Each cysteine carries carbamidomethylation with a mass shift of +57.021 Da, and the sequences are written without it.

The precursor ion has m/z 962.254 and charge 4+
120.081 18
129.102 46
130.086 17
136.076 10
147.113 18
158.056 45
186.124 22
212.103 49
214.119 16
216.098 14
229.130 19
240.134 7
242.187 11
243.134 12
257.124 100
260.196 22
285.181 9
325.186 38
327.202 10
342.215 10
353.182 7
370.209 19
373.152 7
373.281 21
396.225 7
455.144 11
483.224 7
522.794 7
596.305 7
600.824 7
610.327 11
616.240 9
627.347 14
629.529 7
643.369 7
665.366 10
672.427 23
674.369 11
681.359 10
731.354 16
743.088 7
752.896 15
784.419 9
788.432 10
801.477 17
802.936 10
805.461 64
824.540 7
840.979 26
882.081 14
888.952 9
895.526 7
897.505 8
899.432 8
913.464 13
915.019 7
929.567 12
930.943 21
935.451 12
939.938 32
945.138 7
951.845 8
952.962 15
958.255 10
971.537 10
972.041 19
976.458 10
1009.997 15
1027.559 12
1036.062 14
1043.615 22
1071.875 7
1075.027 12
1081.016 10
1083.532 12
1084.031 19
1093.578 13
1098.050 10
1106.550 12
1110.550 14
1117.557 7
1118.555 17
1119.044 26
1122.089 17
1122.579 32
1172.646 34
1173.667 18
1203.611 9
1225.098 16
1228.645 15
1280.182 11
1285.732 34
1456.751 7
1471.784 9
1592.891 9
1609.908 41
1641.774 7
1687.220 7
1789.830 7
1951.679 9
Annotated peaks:
147.113	y1
260.196	y2
373.281	y3
672.427	y6
801.477	y7
929.567	y8
1043.615	y9
1172.646	y10
1285.732	y11
643.369	y11++
1609.908	y14
805.461	y14++
840.979	y15++
971.537	y18++
1036.062	y19++
1093.578	y20++
1122.089	y21++
1228.645	y23++
158.056	b1
257.124	b2
370.209	b3
627.347	b5
752.896	b13++
952.962	b17++
1009.997	b19++
1083.532	b20++
1119.044	b21++
129.102	y1-H2O
130.086	y1-NH3
242.187	y2-H2O
1592.891	y14-NH3
1027.559	y19-NH3++
353.182	b3-NH3
610.327	b5-NH3
600.824	b10-H2O++
1075.027	b20-NH3++
1110.550	b21-NH3++
229.130	a2
342.215	a3
186.124	GK internal
212.103	PN internal
214.119	NV internal
216.098	TN internal
243.134	LE internal
325.186	PNI internal
396.225	APNI internal
681.359	PNILEN internal
120.081	F immonium
136.076	Y immonium
972.041	y18++ iso1
1084.031	b20++ iso1
Top hit: [Carbamyl]-NVIKEKYGKDATNVGDEGGFAPNILENKEGLELLK (almost certain)
Modified residues: carbamylation on the N-terminus
Monoisotopic mass: 3844.9847 Da
Protein: Alpha-enolase (ENO1, P06733)
Order not shown by the fragments: K4-E5, K6-T12, P22-I24, G30-E32

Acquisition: Organism: Homo sapiens. The sample: clinical group: histologically normal; time: fetal; material: ovary; extract: basic reversed-phase peptide fractionation; method: basic reversed-phase fractionation, LTQ Orbitrap Elite; fraction: 22. The enzyme used for digestion was trypsin. The data were collected using HCD fragmentation.